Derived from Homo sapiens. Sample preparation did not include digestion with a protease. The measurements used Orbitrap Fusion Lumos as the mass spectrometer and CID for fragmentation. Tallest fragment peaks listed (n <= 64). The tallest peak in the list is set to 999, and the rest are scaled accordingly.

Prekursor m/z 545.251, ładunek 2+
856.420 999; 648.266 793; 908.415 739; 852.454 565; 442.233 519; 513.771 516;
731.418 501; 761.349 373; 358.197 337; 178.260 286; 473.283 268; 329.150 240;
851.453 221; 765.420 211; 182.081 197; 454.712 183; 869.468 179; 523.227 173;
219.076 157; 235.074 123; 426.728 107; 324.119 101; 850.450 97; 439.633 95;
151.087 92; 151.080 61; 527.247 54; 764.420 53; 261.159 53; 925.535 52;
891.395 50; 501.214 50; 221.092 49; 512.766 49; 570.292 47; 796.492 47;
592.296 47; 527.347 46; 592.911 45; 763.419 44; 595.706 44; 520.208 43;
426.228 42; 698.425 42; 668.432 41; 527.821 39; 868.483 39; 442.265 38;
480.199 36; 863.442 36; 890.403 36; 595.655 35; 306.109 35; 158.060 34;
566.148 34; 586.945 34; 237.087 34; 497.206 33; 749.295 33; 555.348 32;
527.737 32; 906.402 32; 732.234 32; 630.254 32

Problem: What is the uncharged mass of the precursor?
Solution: Subtract 1.00728 from the m/z and multiply the result by 2: 1088.487 Da.

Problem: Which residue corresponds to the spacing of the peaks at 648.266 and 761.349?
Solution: It works out to 113.083, which fits leucine or isoleucine (L/I) (residue mass 113.084).

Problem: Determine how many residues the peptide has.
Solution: 9 amino acid residues.

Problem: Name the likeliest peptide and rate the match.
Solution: VSDM[+15.9949]AQLFY
Confidence in the match: confident

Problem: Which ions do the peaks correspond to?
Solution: 182.081: y1, 329.150: y2, 442.233: y3, 520.208: b5, 570.292: y4, 630.254: b6-H2O, 648.266: b6, 761.349: b7, 890.403: b8-H2O, 891.395: b8-NH3, 908.415: b8
Probably co-isolated: KAIELLQEF (2+), giving 442.265: b4, 555.348: b5, 668.432: b6, 796.492: b7, 925.535: b8